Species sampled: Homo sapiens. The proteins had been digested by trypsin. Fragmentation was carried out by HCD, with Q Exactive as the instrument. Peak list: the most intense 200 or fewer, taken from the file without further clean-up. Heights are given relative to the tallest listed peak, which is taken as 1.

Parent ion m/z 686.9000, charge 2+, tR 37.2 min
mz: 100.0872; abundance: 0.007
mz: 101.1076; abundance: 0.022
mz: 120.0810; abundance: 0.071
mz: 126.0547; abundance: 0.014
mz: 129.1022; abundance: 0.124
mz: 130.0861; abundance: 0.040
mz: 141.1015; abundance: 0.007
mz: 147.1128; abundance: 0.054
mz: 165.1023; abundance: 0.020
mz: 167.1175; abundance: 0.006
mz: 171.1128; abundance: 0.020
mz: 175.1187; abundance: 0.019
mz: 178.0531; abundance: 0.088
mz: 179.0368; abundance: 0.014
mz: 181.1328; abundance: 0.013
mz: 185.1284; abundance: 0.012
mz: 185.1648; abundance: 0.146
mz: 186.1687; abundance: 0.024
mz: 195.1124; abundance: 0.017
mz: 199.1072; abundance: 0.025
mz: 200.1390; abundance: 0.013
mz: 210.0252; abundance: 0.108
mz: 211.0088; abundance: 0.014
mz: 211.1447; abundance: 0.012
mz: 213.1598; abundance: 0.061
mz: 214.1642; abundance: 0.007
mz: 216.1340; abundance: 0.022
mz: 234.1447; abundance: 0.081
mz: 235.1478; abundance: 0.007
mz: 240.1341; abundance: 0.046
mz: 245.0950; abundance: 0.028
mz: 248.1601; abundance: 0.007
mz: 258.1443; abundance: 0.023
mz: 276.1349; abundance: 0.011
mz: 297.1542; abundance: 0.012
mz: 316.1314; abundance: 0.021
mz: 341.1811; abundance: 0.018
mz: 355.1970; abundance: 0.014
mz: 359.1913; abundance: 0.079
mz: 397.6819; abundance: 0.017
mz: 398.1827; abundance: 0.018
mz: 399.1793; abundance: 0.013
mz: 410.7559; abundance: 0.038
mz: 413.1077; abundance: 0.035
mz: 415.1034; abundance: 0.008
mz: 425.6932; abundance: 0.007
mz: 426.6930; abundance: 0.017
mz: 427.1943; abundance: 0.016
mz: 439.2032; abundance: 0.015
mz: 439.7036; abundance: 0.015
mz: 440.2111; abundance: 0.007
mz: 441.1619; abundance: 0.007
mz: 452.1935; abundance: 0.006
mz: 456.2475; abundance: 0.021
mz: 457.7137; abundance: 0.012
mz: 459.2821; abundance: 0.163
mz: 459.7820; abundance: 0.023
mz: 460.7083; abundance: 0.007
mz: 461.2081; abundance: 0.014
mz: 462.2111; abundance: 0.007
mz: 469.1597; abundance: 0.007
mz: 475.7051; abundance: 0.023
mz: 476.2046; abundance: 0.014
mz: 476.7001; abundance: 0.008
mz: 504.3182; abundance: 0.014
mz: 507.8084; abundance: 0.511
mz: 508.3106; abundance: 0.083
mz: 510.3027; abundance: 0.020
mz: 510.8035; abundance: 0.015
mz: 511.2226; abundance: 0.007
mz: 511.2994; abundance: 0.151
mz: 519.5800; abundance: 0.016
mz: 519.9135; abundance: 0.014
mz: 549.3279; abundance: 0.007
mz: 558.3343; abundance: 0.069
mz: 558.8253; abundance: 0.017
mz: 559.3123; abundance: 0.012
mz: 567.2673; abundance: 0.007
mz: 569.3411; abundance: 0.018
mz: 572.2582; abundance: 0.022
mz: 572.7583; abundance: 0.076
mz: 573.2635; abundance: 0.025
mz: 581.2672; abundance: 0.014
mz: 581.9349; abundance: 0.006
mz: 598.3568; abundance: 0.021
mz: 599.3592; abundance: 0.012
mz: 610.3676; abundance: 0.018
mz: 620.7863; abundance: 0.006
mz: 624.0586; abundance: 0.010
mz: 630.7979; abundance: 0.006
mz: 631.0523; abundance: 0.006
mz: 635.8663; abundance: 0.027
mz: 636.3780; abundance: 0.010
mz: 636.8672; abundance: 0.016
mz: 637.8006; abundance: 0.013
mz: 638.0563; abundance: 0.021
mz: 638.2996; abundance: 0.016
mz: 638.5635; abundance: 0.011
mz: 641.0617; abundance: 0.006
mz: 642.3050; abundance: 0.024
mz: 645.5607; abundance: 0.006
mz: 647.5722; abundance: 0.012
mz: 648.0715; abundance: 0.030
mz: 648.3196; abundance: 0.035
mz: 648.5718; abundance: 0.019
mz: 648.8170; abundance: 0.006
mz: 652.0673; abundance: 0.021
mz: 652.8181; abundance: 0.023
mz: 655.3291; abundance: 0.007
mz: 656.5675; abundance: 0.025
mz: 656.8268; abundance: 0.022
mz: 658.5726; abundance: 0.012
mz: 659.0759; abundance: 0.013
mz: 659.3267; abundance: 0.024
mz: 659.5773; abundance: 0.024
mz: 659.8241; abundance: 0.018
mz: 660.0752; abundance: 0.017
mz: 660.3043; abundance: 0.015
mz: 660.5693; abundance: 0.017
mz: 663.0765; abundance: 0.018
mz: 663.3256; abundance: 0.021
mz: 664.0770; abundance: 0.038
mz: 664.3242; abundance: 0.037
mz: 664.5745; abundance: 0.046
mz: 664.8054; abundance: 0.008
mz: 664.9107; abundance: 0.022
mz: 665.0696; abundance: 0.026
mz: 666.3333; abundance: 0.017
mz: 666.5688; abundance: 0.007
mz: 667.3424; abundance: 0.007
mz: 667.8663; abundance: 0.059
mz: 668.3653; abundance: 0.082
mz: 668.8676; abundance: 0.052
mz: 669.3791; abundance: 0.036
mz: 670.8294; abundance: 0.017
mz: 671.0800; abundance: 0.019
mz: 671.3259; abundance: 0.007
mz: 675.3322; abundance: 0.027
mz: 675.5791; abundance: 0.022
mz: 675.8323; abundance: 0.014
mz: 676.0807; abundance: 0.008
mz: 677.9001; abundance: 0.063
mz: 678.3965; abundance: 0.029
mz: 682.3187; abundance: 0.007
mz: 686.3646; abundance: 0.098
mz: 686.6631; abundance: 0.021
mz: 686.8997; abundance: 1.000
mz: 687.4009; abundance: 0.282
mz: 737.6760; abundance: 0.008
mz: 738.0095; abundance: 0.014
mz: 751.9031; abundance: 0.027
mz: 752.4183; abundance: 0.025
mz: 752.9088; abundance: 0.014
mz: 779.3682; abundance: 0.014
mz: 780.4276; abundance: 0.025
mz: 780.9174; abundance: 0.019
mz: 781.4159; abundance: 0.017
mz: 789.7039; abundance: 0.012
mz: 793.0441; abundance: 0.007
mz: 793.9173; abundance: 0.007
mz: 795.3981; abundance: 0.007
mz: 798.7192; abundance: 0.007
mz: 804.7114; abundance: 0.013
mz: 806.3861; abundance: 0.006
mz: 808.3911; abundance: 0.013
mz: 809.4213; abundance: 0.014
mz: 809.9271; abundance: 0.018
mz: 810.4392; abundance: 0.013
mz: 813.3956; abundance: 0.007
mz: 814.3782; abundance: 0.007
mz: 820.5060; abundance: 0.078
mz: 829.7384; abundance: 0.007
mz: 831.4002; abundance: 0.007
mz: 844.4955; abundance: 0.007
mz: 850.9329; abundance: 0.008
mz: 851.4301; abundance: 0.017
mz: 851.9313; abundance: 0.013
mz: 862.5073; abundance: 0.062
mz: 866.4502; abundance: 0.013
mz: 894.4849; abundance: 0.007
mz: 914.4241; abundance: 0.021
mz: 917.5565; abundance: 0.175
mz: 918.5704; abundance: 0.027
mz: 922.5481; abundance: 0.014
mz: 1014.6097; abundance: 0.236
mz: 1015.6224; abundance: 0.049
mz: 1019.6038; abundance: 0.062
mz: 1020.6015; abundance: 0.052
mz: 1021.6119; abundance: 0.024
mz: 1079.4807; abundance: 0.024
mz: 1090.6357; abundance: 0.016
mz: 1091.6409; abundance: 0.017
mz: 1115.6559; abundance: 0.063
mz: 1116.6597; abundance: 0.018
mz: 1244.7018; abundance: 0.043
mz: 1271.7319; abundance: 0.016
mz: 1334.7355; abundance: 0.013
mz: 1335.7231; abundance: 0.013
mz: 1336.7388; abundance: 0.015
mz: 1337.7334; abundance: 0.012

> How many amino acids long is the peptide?
Peptide length = 13 residues.

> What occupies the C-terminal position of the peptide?
Arginine, i.e. R.

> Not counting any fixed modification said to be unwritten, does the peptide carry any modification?
Modifications to report: none.

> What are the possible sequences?
KETPPPLVPPAAR (secure)

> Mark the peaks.
686.8997 precursor++, 507.8084 y10++, 687.4009 precursor++ isotope, 1014.6097 y10+, 917.5565 y9+, 459.2821 y9++, 511.2994 y5+, 185.1648 LV-CO internal, 508.3106 y10++ isotope, 359.1913 b3+, 820.5060 y8+, 558.3343 y11++, 1115.6559 y11+, 677.9001 precursor-H2O++, 862.5073 b8+, 213.1598 LV internal, 240.1341 b2-H2O+, 1244.7018 y12+, 410.7559 y8++, 678.3965 precursor-H2O++ isotope, 199.1072 TP internal, 186.1687 LV-CO internal isotope, 459.7820 y9++ isotope, 258.1443 b2+, 101.1076 a1+, 456.2475 b4+, 171.1128 TP-CO internal, 175.1187 y1+, 341.1811 b3-H2O+, 1116.6597 y11+ isotope, 610.3676 y6+, 195.1124 PP internal, 504.3182 PPPLV internal, 211.1447 PL internal, 844.4955 b8-H2O+, 549.3279 y11-H2O++, 214.1642 LV internal isotope, 167.1175 PP-CO internal

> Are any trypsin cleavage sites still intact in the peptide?
1 altogether: after K1.

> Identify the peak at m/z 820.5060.
The peak at m/z 820.5060 is the ion y8+, which here means the last 8 residues (PLVPPAAR), charge 1+.

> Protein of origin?
Methylosome protein WDR77 (WDR77, Q9BQA1), residues 3 to 15.